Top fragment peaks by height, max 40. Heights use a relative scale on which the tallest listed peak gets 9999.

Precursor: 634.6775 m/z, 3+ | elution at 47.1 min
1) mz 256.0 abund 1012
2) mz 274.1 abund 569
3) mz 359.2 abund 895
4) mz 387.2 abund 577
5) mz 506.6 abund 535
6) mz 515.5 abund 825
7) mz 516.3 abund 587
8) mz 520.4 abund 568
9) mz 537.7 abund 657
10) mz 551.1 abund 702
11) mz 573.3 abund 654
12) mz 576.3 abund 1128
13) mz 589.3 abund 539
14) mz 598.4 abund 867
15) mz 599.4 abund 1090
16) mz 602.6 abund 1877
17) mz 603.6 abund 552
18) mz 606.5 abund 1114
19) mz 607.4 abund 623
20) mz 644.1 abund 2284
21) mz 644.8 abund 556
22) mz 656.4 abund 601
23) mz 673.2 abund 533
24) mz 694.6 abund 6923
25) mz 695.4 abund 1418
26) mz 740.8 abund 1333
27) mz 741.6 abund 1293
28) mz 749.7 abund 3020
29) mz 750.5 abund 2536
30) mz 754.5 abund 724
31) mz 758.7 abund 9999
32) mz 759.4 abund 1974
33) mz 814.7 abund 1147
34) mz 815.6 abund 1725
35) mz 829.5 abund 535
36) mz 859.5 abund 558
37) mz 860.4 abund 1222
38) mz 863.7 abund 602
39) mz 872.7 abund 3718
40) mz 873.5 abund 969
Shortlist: {"GTDIQTGETVAIKLEQAK": "almost certain"}
Modifications: none
Matched intensity: 51%
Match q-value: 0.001
Measured neutral mass: 1901.011 Da
Fragment ions:
256.0 b3-H2O
274.1 b3
359.2 a4 or y6++
387.2 b4
551.1 y10++
598.4 b6-H2O
606.5 y11-H2O++
644.1 y12++
656.4 b7-NH3
673.2 b7
694.6 y13++
758.7 y14++
829.5 y7
872.7 y16++

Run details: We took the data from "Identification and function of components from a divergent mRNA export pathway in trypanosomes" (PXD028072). The sample material stems from Trypanosoma cruzi Dm28c. The sample: strain: Dm28c; genotype: wild type. Enzyme used for proteolysis: trypsin. The spectra were recorded on LTQ Orbitrap XL ETD. Fragment tolerance: 0.5 m/z.